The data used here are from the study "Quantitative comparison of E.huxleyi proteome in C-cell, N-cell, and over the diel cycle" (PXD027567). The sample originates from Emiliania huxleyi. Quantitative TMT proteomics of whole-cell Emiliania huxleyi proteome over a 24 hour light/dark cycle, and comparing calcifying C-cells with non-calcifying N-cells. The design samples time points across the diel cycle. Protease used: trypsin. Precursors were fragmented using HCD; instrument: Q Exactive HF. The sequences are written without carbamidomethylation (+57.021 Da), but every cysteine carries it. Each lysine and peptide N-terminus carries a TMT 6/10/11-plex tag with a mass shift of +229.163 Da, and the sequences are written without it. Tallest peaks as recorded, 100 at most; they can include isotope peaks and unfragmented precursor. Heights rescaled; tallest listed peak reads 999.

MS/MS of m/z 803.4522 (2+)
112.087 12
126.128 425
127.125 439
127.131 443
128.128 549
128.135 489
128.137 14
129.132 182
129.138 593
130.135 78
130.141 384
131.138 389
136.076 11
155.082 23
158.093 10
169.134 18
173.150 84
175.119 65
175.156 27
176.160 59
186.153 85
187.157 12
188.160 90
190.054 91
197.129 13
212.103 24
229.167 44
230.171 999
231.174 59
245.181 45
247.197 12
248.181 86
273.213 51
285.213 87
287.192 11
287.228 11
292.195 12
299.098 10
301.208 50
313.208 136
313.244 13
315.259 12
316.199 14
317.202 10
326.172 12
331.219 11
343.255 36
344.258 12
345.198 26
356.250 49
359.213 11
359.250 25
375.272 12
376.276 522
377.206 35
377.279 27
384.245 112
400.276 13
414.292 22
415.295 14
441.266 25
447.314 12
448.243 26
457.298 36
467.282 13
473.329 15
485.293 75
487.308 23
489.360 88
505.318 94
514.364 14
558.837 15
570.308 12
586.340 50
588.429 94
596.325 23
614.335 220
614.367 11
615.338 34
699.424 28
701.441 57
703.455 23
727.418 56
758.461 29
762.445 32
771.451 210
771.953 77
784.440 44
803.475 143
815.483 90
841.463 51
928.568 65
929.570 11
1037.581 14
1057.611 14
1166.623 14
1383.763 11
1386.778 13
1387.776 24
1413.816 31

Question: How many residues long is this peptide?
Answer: Length: 11 residues.

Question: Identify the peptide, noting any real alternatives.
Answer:
* M(ox)ATELGGPVEK | 99%

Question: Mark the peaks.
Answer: tag reporter at 126.128 | tag reporter at 127.125 | tag reporter at 127.131 | tag reporter at 128.128 | tag reporter at 128.135 | tag reporter at 128.137 | tag reporter at 129.132 | tag reporter at 129.138 | tag reporter at 130.135 | tag reporter at 130.141 | tag reporter at 131.138 | int GGP at 212.103 | cleaved tag at 230.171 | cleaved tag iso1 at 231.174 | int PVE at 326.172 | y1-NH3 at 359.250 | y1 at 376.276 | b1 at 377.206 | y1 iso1 at 377.279 | b2-CH4SO at 384.245 | b2 at 448.243 | b3-CH4SO at 485.293 | y2-H2O at 487.308 | y2 at 505.318 | b4-CH4SO at 614.335 | b4-CH4SO iso1 at 615.338 | y4 at 701.441 | b5-CH4SO at 727.418 | y5 at 758.461 | precursor-CH4SO++ at 771.451 | precursor-CH4SO++ iso1 at 771.953 | b6-CH4SO at 784.440 | y6 at 815.483 | b7-CH4SO at 841.463 | y7 at 928.568 | y7 iso1 at 929.570 | b9-CH4SO at 1037.581 | y8 at 1057.611 | b10-CH4SO at 1166.623